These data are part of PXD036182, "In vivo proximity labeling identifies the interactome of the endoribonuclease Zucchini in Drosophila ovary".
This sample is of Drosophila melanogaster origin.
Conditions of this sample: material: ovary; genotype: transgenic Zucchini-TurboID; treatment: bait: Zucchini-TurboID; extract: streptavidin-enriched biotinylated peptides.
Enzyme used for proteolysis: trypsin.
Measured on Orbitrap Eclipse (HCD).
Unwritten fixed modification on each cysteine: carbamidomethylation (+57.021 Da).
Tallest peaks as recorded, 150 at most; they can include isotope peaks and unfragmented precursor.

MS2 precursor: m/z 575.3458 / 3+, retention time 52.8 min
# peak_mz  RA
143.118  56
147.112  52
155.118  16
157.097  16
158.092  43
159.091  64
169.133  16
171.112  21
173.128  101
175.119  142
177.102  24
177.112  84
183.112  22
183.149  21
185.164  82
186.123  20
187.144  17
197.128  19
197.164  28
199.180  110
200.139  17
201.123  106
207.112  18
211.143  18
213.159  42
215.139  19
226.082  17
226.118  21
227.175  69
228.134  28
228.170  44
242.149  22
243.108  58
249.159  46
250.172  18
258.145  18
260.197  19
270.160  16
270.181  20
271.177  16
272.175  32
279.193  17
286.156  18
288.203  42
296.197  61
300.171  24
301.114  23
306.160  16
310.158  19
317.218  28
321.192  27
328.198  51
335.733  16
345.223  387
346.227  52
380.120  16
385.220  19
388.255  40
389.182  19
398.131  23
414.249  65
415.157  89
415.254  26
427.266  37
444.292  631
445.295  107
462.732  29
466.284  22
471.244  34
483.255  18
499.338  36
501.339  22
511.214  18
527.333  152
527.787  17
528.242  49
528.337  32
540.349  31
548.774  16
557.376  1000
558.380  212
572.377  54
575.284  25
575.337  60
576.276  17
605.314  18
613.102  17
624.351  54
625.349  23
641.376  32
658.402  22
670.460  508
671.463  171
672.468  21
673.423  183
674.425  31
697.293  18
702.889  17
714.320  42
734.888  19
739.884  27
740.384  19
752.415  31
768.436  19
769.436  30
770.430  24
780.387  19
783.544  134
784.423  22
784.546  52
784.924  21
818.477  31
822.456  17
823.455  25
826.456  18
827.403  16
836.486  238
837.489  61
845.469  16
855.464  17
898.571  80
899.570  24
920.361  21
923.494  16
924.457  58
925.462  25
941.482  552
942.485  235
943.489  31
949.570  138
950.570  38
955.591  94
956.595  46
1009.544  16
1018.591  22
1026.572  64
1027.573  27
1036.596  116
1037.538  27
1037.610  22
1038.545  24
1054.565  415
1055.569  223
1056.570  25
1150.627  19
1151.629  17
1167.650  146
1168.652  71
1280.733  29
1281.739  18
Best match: KVWINQGDIILVGLR (0.99)
Modifications: none
Calculated monoisotopic mass: 1723.0145 Da
Matched intensity: 74%
Backbone bonds with an ion: 13 of 14
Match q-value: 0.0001
Protein: Eukaryotic translation initiation factor 4C (eIF1A, Q9VEA1)
Order taken from the database: K1-V2
Annotated peaks:
- y5, 557.376
- y4, 444.292
- b8, 941.482
- y6, 670.460
- b9, 1054.565
- y3, 345.223
- b8 iso1, 942.485
- b9 iso1, 1055.569
- y5 iso1, 558.380
- y6 iso1, 671.463
- b4, 527.333
- b10, 1167.650
- y1, 175.119
- y7, 783.544
- internal II-CO, 199.180
- y4 iso1, 445.295
- y9, 955.591
- internal NQGD, 415.157
- internal LV-CO, 185.164
- y8, 898.571
- b10 iso1, 1168.652
- internal II, 227.175
- b3, 414.249
- Imm-W, 159.091
- a9, 1026.572
- internal NQ, 243.108
- b8-NH3, 924.457
- internal GL-CO, 143.118
- b5-NH3, 624.351
- y3 iso1, 346.227
- y7 iso1, 784.546
- y3-NH3, 328.198
- y9 iso1, 956.595
- b2, 228.170
- y1-NH3, 158.092
- y2, 288.203
- internal LV, 213.159
- y4-NH3, 427.266
- a4, 499.338
- b8^2, 471.244
- internal WI-CO, 272.175
- b4 iso1, 528.337
- b5, 641.376
- y5-NH3, 540.349
- b8 iso2, 943.489
- b6-NH3, 752.415
- b6, 769.436
- b11, 1280.733
- b8-NH3^2, 462.732
- internal IN, 228.134
- b5^2, 321.192
- b9-NH3, 1037.538
- a9 iso1, 1027.573
- b3 iso1, 415.254
- b8-NH3 iso1, 925.462
- b9 iso2, 1056.570
- y8 iso1, 899.570
- internal WI, 300.171
- b9-NH3 iso1, 1038.545
- b5-NH3 iso1, 625.349
- internal QGD, 301.114
- internal GL, 171.112
- y6 iso2, 672.468
- internal LVG, 270.181
- b10-NH3, 1150.627
- b6^2, 385.220
- b7, 826.456
- internal VW, 286.156
- b11 iso1, 1281.739
- b2-NH3, 211.143
- internal IN-CO, 200.139
- b9^2, 527.787
- b10-NH3 iso1, 1151.629
- y5^2, 279.193
- y6^2, 335.733
- y2-NH3, 271.177
- internal VG, 157.097